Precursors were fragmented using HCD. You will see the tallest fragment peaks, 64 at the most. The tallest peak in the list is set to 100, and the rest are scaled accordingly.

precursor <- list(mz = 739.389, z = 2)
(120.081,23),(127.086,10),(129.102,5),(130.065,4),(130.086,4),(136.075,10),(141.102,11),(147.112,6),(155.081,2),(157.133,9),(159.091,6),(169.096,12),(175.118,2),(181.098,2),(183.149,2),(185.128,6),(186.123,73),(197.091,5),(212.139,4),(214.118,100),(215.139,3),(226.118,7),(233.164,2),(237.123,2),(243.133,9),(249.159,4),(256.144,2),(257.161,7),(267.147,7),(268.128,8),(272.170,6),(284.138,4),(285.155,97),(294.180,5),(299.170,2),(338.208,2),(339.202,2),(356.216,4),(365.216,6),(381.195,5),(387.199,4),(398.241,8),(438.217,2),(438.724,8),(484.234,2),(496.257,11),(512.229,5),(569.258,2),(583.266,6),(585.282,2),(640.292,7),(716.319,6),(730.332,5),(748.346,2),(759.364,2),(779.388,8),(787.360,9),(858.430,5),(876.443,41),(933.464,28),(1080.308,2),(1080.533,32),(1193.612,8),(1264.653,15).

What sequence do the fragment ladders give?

For the precursor at m/z 739.389 in charge state 2+, the neutral mass is 1476.763 Da.

Beginning at water plus a proton (19.018), read the y ions from the C-terminus:
y1 147.112: +128.094 = K
y2 294.180: +147.068 = F
y3 365.216: +71.036 = A
y4 496.257: +131.041 = M
y6 779.388: +283.131 = perhaps P + W (order unknown)
y7 876.443: +97.055 = P
y8 933.464: +57.021 = G
y9 1080.533: +147.069 = F
y10 1193.612: +113.079 = L/I
y11 1264.653: +71.041 = A
Difference between MH+ and the last y ion: 213.12 = perhaps G + R, or N + V (order unknown)

b ions read from the N-terminal end; the starting point is a proton (1.007):
b2 214.118: +213.111 = perhaps G + R, or N + V (order unknown)
b3 285.155: +71.037 = A
b4 398.241: +113.086 = L/I

These singly charged ions give only part of the sequence: <gap 213.111>ALFGP<gap 283.131>MAFK. Any L could be I.

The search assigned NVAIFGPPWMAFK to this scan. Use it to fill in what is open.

The gap of 213.111 is NV, calculated 213.111.
The gap of 283.131 is PW, calculated 283.132.
The whole peptide comes to 1476.759 Da, against 1476.763 measured.

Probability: 99%
Peak identities: imm(F) (120.081), int. GP-CO (127.086), y1-H2O (129.102), y1-NH3 (130.086), y1 (147.112), int. GP (155.081), int. AI-CO (157.133), imm(W) (159.091), int. AI (185.128), a2 (186.123), b2-NH3 (197.091), b2 (214.118), int. PW-CO (256.144), a3 (257.161), b3-H2O (267.147), b3-NH3 (268.128), int. PW (284.138), b3 (285.155), y2 (294.180), y3 (365.216), b4 (398.241), y7(2+) (438.724), y4 (496.257), int. PPWM (512.229), int. PPWMA (583.266), int. PPWMAF (730.332), y6 (779.388), y7 (876.443), y8 (933.464), y9 (1080.533), y10 (1193.612), y11 (1264.653)